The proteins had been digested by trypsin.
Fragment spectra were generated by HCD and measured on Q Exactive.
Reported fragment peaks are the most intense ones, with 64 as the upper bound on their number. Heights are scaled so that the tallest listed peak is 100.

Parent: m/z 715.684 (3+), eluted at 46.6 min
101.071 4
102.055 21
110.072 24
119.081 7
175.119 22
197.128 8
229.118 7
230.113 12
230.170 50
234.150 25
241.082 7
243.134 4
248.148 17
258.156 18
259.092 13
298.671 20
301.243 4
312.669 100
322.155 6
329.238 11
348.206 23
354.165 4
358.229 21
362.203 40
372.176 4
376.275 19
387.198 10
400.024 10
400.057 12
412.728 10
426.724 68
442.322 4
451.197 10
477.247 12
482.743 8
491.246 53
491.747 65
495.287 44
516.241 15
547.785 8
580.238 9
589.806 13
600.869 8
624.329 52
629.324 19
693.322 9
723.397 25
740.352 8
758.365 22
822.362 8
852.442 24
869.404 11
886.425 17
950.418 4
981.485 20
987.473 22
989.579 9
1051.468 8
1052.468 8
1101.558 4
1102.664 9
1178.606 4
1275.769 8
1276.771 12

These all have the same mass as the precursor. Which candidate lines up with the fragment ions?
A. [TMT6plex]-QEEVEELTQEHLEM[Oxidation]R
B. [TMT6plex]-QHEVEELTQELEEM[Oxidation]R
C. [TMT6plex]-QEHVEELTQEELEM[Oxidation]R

Option B, [TMT6plex]-QHEVEELTQELEEM[Oxidation]R.

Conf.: 99%
Peaks accounted for: y1 = 175.119, y2 = 322.155, y3 = 451.197, y4 = 580.238, y5 = 693.322, y6 = 822.362, y7 = 950.418, y8 = 1051.468, b1 = 358.229, b2 = 495.287, b2 2+ = 248.148, b3 = 624.329, b3 2+ = 312.669, b4 = 723.397, b4 2+ = 362.203, b5 = 852.442, b5 2+ = 426.724, b6 = 981.485, b6 2+ = 491.246, b7 2+ = 547.785, y2-CH4SO = 258.156, y3-CH4SO = 387.198, y4-CH4SO = 516.241, y5-CH4SO = 629.324, y6-CH4SO = 758.365, y7-CH4SO = 886.425, y8-CH4SO = 987.473, EV internal = 229.118, TQ internal = 230.113, EE-H2O internal = 241.082, EL internal = 243.134, EE internal = 259.092, EEL-H2O internal = 354.165, EEL internal = 372.176, Q immonium = 101.071, E immonium = 102.055, H immonium = 110.072, intact tag = 230.170, b6 2+ isotope = 491.747, y8 isotope = 1052.468